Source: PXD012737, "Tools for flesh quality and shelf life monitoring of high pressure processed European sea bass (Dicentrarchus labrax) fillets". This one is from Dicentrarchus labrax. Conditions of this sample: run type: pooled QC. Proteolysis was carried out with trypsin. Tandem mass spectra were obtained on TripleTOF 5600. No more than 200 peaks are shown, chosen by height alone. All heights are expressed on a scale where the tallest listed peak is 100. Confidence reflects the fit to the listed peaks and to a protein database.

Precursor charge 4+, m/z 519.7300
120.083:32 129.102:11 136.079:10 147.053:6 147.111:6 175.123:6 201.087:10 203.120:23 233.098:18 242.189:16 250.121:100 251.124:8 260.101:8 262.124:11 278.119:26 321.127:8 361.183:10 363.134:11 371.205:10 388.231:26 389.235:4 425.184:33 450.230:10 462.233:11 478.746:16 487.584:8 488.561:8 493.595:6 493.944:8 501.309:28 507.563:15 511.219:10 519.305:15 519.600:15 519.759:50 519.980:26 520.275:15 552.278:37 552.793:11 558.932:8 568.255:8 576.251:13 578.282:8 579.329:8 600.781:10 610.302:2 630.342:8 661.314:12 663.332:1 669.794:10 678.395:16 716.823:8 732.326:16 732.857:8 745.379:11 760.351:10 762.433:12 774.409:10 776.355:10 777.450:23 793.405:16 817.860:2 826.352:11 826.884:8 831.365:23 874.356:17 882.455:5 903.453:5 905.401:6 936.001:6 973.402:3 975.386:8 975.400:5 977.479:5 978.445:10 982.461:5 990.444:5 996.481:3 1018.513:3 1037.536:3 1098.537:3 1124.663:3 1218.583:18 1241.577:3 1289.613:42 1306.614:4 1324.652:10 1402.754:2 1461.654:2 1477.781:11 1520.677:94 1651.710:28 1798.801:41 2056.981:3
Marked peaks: 120.083 = immonium F | 250.121 = a2 | 251.124 = a2 isotope | 260.101 = b2-H2O | 425.184 = b3 | 450.230 = y8++ | 478.746 = y9++ | 488.561 = y13+++ | 507.563 = y14+++ | 552.278 = y10++ | 600.781 = y11-H2O++ | 732.326 = y13++ | 745.379 = y7-NH3 | 817.860 = y15-NH3++ | 826.352 = y15++ | 1218.583 = y11 | 1289.613 = y12 | 1520.677 = y14 | 1651.710 = y15 | 1798.801 = y16
Putative peptide: NYFMGC[+71.0371]ADFGHGGGYRPR, probability 99%
Modified residues: propionamide on C6 | Formula: C91H126N28O25S2 | Mass error: +0.9 ppm | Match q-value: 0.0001 | Observed mass: 2074.891 Da | Order taken from the database: N1-Y2, H11-R18